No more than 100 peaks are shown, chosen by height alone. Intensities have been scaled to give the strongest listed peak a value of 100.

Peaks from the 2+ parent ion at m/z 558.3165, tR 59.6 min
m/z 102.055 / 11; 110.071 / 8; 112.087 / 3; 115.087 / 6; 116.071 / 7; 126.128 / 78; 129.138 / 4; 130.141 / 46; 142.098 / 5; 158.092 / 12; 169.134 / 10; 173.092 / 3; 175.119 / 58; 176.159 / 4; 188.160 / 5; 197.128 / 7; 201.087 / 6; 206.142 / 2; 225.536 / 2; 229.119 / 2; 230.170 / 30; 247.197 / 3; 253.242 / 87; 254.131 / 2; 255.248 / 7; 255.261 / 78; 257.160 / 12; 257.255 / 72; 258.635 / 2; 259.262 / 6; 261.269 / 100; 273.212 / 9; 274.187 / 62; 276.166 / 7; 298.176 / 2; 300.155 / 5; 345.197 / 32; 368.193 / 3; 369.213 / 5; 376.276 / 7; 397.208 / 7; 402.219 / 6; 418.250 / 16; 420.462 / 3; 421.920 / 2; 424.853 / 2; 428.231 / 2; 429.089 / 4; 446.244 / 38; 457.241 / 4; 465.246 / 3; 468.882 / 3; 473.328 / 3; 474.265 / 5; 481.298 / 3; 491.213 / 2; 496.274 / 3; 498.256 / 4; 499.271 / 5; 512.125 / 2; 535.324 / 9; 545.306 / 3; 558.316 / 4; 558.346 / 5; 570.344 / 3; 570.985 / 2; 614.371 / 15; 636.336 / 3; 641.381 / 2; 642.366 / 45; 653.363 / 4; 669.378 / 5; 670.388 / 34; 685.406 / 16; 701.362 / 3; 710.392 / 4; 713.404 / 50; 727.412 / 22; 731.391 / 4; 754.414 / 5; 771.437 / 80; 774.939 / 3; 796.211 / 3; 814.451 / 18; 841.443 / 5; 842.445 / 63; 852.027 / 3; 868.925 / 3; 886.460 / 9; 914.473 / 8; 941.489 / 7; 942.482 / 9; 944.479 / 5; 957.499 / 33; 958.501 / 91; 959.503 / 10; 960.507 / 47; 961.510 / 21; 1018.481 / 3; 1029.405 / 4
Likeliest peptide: [TMT6plex]-DTPVAEVR
Assignment confidence: 98%
Chemical formula: C45[13C]4H83N12[15N]O16; Calculated monoisotopic mass: 1114.6185 Da; Bonds covered: 6 of 7; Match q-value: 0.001; Observed mass: 1114.618 Da; Stretches of unproven order: P3-V4
Peak assignments: y(7) at 771.437, reporter ion at 126.128, b(6) at 842.445, y(2) at 274.187, y(1) at 175.119, b(5) at 713.404, reporter ion at 130.141, b(4) at 642.366, b(2) at 446.244, y(6) at 670.388, b(1) at 345.197, whole tag at 230.170, a(6) at 814.451, a(2) at 418.250, a(5) at 685.406, a(4) at 614.371, y(1)-NH3 at 158.092, y(2)-NH3 at 257.160, imm E at 102.055, internal PVAE at 397.208, y(7)-NH3 at 754.414, y(4) at 474.265, internal TPVA at 369.213, internal VAE at 300.155, y(6)-NH3 at 653.363, prec++ at 558.316, y(4)-NH3 at 457.241, reporter ion at 129.138, imm R-NH3 at 112.087, internal PVAEV at 496.274, b(2)-H2O at 428.231, internal TPV at 298.176

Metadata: The sample was sourced from Mytilus galloprovincialis. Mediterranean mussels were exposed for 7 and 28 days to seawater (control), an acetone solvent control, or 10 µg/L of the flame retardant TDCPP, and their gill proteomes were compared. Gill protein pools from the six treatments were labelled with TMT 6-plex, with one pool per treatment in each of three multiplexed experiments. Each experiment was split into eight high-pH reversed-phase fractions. Sample conditions: run type: fraction series; material: gills; mixed conditions: control, solvent control (acetone) and TDCPP 10 µg/L at 7 and 28 days; extract: high pH reversed-phase peptide fraction; fraction: fraction 1. Proteolysis was carried out with trypsin. The peptides were measured on LTQ Orbitrap Elite.